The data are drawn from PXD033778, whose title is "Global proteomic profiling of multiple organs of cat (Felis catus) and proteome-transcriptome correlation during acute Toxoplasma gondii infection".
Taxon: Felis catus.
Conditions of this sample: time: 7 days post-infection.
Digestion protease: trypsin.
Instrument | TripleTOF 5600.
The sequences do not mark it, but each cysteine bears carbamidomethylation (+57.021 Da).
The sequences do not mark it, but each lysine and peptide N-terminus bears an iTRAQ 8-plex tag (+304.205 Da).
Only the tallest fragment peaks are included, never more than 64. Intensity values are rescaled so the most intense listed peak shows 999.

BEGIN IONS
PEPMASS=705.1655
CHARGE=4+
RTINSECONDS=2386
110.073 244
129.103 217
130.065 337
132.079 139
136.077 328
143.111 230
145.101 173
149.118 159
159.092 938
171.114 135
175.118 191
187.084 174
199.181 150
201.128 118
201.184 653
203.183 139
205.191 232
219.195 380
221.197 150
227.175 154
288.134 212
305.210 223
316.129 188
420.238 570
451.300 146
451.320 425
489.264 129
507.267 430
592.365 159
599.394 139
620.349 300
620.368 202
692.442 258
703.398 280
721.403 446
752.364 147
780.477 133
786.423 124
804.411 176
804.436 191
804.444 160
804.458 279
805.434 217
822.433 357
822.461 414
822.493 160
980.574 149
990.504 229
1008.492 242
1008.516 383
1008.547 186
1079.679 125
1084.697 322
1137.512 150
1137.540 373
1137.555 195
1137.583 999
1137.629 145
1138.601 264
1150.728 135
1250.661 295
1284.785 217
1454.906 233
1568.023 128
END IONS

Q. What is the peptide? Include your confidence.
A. DSITTWEILAVSLSNKK
Est. probability: 99%

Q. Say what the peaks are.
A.
* 159.092 = immonium W
* 171.114 = AV internal
* 199.181 = IL-CO internal
* 227.175 = IL internal
* 288.134 = TW internal
* 316.129 = WE internal
* 420.238 = b1
* 451.320 = y1
* 489.264 = b2-H2O
* 507.267 = b2
* 592.365 = a3
* 599.394 = y5^2
* 620.349 = b3
* 692.442 = y7^2
* 703.398 = b4-H2O
* 721.403 = b4
* 804.444 = b5-H2O
* 822.461 = b5
* 990.504 = b6-H2O
* 1008.516 = b6
* 1084.697 = y4
* 1137.583 = b7
* 1250.661 = b8
* 1284.785 = y6
* 1454.906 = y8
* 1568.023 = y9

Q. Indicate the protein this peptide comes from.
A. Complement C3 (C3, A0ABI8ASK7), residues 798 to 814.